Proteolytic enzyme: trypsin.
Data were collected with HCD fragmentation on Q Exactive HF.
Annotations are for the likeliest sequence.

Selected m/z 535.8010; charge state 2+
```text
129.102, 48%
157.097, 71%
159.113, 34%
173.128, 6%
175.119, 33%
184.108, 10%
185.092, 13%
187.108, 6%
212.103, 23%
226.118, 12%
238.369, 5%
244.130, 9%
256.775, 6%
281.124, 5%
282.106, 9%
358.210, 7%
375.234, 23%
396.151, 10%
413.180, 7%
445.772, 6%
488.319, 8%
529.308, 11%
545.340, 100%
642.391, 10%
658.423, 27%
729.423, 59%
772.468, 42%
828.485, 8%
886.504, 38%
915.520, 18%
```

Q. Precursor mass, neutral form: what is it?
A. Applying (m/z − 1.00728) × 2 yields 1069.587 Da.

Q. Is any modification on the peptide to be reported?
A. None to report.

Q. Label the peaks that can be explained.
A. 157.10 = a2+ | 175.12 = y1+ | 184.11 = int PN-CO | 185.09 = b2+ | 212.10 = int PN | 281.12 = b3-H2O+ | 282.11 = b3-NH3+ | 358.21 = y3-NH3+ | 375.23 = y3+ | 396.15 = b4-NH3+ | 413.18 = b4+ | 488.32 = y4+ | 545.34 = y5+ | 658.42 = y6+ | 772.47 = y7+ | 886.50 = y8+

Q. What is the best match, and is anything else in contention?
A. SPNNLGISLR
ID confidence: confident
Close rivals: none close

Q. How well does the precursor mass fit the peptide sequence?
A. From the calculated m/z, 535.8013, an error of -0.5 ppm follows.

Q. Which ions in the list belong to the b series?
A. b2 and b4.

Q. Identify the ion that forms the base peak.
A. The ion at m/z 545.340 is y5+, corresponding to the last 5 residues (GISLR), charge 1+.

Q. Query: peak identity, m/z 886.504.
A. The peak at m/z 886.504 is y8+: the last 8 residues (NNLGISLR), charge 1+.